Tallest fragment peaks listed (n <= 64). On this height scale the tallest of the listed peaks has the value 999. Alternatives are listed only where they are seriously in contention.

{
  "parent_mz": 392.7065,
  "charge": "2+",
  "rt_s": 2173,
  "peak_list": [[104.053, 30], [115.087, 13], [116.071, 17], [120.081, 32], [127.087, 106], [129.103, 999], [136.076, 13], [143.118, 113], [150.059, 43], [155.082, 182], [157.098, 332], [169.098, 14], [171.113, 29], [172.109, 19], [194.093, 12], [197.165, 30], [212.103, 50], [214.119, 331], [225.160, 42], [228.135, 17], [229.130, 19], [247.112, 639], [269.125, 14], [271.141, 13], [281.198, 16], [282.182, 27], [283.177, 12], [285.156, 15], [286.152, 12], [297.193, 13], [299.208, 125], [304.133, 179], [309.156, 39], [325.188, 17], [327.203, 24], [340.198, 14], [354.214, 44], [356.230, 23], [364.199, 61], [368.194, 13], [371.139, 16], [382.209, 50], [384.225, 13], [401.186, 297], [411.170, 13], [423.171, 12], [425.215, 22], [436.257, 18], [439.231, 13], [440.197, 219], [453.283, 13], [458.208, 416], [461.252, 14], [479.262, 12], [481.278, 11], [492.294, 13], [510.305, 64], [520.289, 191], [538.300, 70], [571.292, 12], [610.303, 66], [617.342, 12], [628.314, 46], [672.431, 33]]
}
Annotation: y1 (150.059), y2 (247.112), y3 (304.133), y4 (401.186), y5 (458.208), y6 (571.292), y7 (628.314), b2 (157.098), b3 (214.119), b4 (327.203), b5 (384.225), b6 (481.278), b7 (538.300), b7-H2O (520.289), b8-H2O (617.342), a2 (129.103), a4 (299.208), a5 (356.230), a6 (453.283), a7 (510.305), internal-GP-CO (127.087), internal-GL-CO (143.118), internal-GP (155.082), internal-GL (171.113), internal-GPG (212.103), internal-GLG (228.135), internal-GPGP (309.156), internal-GLGP (325.188), imm(M) (104.053)
ID: GVGLGPGPM, probability 0.99
Mods: none
Formula: C34H57N9O10S
Theoretical neutral mass: 783.3949 Da
Error: +4.5 ppm
Residues the ladder does not order: G1-V2

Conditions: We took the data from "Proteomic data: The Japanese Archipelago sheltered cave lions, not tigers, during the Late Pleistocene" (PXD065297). The sample: organism: Panthera tigris; material: bone; setting: modern museum specimen; extract: ammonium bicarbonate extraction, trypsin digestion. Proteolysis was carried out with trypsin. Note that the data were acquired on Orbitrap Exploris 480 with HCD fragmentation.